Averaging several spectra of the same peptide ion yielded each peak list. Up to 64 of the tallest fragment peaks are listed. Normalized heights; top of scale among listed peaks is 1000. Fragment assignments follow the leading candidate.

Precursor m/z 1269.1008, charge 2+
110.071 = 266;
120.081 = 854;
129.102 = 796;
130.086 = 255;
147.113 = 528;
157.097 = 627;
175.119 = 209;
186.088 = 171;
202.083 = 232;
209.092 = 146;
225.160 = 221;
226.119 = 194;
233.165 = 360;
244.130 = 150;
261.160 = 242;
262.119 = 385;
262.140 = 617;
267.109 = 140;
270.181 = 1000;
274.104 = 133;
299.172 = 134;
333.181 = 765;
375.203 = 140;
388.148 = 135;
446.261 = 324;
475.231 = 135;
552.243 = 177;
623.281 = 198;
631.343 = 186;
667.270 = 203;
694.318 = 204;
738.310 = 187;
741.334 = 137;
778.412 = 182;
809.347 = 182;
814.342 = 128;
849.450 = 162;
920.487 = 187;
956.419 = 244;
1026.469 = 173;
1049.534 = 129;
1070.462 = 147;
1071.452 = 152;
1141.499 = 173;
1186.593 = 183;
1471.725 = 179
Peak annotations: 147.11 is y1, 262.14 is y2, 333.18 is y3, 446.26 is y4, 631.34 is y6, 778.41 is y7, 849.45 is y8, 920.49 is y9, 1049.53 is y10, 1186.59 is y11, 1471.73 is y14, 157.10 is b2, 270.18 is b3, 130.09 is y1-NH3, 244.13 is y2-H2O, 129.10 is a2, 186.09 is internal-NA, 202.08 is internal-NS, 233.17 is internal-LF-CO, 261.16 is internal-LF, 262.12 is internal-FN, 267.11 is internal-HE, 274.10 is internal-SGE, 299.17 is internal-NAI, 375.20 is internal-LFN, 388.15 is internal-NSGE, 110.07 is imm. H, 120.08 is imm. F
Shortlist:
1. GVLFNSGEFN[Deamidated]GLDHEAAFNAIADK, probability 0.85
2. GVLFN[Deamidated]SGEFNGLDHEAAFNAIADK, probability 0.10
Too few site-determining ions to place the modification firmly.
Modified residues: deamidation on N10; Calculated monoisotopic mass: 2536.1870 Da; Matched intensity: 75%; Protein: Leucine--tRNA ligase (leuS, P07813); Position in protein: 379-402; Taxon: Escherichia coli; Order not shown by the fragments: G1-V2, F4-N10, G11-D13, N19-A20

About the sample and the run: Sampled organism(s): Escherichia coli. Dissociation method: HCD.